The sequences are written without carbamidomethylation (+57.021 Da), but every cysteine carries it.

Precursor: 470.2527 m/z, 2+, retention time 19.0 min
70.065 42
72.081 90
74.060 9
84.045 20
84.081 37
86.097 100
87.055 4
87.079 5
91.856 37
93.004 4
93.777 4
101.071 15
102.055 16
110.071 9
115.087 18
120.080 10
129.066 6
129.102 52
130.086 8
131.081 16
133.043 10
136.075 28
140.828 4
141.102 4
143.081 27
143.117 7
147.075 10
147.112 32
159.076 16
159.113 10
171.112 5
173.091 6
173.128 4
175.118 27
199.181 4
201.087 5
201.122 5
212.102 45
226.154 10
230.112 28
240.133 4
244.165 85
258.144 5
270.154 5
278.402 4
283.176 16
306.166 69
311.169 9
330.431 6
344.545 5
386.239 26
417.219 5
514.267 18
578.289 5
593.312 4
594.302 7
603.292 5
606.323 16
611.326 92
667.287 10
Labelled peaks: [(611.326, "y6"), (72.081, "imm V"), (306.166, "y6(2+)"), (212.102, "b3-H2O"), (70.065, "imm P"), (230.112, "b3"), (143.081, "b2"), (175.118, "y1"), (84.045, "imm Q-NH3"), (514.267, "y5"), (115.087, "a2"), (159.076, "int AS"), (131.081, "int AS-CO"), (101.071, "imm Q"), (311.169, "b4-H2O"), (594.302, "y6-NH3"), (258.144, "int ASV"), (417.219, "y4"), (240.133, "int ASV-H2O")]
Top candidate: AASVPPGGQR
Estimated confidence: secure, 99%
Monoisotopic mass: 938.4934 Da
Precursor error: -2.7 ppm
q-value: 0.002
Source protein: Protein transport protein SBH2 (SBH2, P52871)
Location: 2-11
Species: Saccharomyces cerevisiae
Neutral mass: 938.491 Da
Order not shown by the fragments: G7-Q9

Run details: Sample source (organism): Saccharomyces cerevisiae. Conditions of this sample: strain: S288c (ATCC 204508); material: tryptic digest of whole cells with spiked-in protein digests; spike-in mixture: sample 1. Proteolytic enzyme: trypsin. Fragment spectra were generated by HCD and measured on Q Exactive.